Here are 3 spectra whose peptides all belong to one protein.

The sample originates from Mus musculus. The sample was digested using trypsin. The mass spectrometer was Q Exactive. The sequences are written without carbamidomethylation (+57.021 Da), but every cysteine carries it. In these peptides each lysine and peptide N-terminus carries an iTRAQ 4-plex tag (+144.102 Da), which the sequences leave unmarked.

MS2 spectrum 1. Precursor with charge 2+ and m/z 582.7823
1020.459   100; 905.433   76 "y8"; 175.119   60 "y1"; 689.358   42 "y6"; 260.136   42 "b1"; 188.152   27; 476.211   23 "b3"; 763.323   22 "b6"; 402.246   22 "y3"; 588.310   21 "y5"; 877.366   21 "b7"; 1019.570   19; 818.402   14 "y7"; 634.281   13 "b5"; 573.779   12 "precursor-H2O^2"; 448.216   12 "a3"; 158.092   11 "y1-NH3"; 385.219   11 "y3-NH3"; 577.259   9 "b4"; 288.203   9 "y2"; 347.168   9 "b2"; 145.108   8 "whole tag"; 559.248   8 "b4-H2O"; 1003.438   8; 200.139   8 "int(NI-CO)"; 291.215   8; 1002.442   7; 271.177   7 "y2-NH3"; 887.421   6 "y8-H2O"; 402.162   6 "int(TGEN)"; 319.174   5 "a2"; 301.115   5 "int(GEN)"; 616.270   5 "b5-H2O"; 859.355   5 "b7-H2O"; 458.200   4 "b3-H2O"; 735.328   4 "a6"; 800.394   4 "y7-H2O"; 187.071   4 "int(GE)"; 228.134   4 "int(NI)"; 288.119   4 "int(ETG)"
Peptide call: DSETGENIR, 99%

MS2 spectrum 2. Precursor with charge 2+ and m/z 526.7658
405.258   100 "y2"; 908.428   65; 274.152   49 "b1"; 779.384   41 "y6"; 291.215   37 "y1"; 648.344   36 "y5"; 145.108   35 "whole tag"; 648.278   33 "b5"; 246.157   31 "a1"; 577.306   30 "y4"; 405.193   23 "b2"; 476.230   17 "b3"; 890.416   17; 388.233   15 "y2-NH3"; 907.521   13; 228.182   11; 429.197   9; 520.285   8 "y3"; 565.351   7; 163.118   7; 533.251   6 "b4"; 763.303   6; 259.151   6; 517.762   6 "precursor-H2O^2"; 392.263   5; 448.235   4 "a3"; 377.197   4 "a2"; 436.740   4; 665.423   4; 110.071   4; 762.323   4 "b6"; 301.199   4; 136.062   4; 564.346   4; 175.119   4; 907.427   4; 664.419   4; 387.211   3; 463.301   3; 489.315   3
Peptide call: EMAGDNK, 99%

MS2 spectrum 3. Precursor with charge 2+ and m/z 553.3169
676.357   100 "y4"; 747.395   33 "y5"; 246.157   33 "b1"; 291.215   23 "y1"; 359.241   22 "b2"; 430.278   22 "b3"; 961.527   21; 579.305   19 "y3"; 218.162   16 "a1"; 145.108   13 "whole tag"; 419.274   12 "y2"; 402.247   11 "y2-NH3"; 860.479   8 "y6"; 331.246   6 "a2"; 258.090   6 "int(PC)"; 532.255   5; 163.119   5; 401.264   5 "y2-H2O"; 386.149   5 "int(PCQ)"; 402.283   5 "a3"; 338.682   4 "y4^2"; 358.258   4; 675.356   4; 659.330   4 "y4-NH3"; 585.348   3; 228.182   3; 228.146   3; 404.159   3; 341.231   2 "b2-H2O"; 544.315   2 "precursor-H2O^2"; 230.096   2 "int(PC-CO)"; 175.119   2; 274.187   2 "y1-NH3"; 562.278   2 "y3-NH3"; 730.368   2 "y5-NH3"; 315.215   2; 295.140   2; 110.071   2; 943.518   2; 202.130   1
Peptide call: TIAPCQK, 99%

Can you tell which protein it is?
Stress-70 protein, mitochondrial (Hspa9, P38647).

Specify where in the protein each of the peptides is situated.
TIAPCQK (362-368), EMAGDNK (492-498), DSETGENIR (626-634).

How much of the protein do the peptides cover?
Coverage = 23/679 residues = 3%.